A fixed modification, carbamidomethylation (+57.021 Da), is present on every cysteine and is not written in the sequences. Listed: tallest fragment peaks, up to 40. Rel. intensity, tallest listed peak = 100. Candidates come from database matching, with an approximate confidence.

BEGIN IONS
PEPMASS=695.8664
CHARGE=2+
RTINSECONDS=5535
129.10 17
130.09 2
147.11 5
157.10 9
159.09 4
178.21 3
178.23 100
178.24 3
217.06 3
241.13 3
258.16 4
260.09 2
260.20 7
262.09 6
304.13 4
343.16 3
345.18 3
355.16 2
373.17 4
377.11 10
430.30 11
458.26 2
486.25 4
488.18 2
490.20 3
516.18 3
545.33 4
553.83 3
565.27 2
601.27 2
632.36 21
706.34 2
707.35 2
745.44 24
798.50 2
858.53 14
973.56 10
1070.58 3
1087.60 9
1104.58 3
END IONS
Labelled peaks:
129.10 a2+
130.09 y1-NH3+
147.11 y1+
157.10 b2+
260.09 internal SDG
260.20 y2+
262.09 internal M[Oxidation]N
304.13 b3+
343.16 internal NDL
373.17 internal LSDG
377.11 internal M[Oxidation]ND
430.30 y4+
490.20 internal M[Oxidation]NDL
516.18 b5-NH3+
545.33 y5+
632.36 y6+
745.44 y7+
858.53 y8+
973.56 y9+
1070.58 y10-NH3+
1087.60 y10+
Ranking:
1. GVM[Oxidation]NDLLSDGLLK, high, 99%
Calculated mass: 1389.7174 Da
Share of listed intensity explained: 53%
Residues whose order the peaks leave open: G1-V2, G10-L11

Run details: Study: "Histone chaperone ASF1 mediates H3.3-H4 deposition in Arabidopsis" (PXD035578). In terms of species, the sample is from Arabidopsis thaliana. Proteolysis: trypsin. The data were collected using HCD fragmentation.